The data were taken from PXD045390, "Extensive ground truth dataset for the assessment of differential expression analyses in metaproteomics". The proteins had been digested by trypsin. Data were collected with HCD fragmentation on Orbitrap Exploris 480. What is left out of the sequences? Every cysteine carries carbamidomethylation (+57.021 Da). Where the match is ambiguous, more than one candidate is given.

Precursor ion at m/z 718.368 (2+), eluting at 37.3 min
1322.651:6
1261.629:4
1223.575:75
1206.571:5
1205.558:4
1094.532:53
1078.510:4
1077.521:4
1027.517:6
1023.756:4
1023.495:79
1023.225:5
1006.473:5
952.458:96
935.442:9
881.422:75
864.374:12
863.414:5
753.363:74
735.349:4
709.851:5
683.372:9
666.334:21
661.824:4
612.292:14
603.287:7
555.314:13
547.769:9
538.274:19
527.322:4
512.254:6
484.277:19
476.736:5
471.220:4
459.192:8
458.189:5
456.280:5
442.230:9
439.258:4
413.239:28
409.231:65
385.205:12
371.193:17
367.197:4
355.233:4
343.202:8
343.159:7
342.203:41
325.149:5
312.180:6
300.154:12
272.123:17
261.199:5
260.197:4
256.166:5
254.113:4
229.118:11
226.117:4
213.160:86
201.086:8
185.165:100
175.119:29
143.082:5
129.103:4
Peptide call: IVEAAAQSQEPHR (confidence 0.99)
Chemical formula: C60H98N20O21; Cleavages seen: 12 of 12; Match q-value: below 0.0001; Neutral mass: 1434.721 Da; Order taken from the database: none
Annotation:
  143.082 AA internal
  175.119 y1
  185.165 a2
  201.086 EA internal
  213.160 b2
  229.118 VE internal
  254.113 EAA-H2O internal
  272.123 EAA internal
  300.154 VEA internal
  312.180 y2
  342.203 b3
  343.159 EAAA internal
  371.193 VEAA internal
  409.231 y3
  413.239 b4
  456.280 a5
  476.736 y8^2
  484.277 b5
  512.254 y9^2
  527.322 a6
  538.274 y4
  547.769 y10^2
  555.314 b6
  603.287 y11-H2O^2
  612.292 y11^2
  661.824 y12^2
  666.334 y5
  683.372 b7
  709.851 p-NH3^2
  735.349 y6-H2O
  753.363 y6
  863.414 y7-H2O
  881.422 y7
  952.458 y8
  1006.473 y9-NH3
  1023.495 y9
  1094.532 y10
  1205.558 y11-H2O
  1206.571 y11-H2O M+1
  1223.575 y11
  1322.651 y12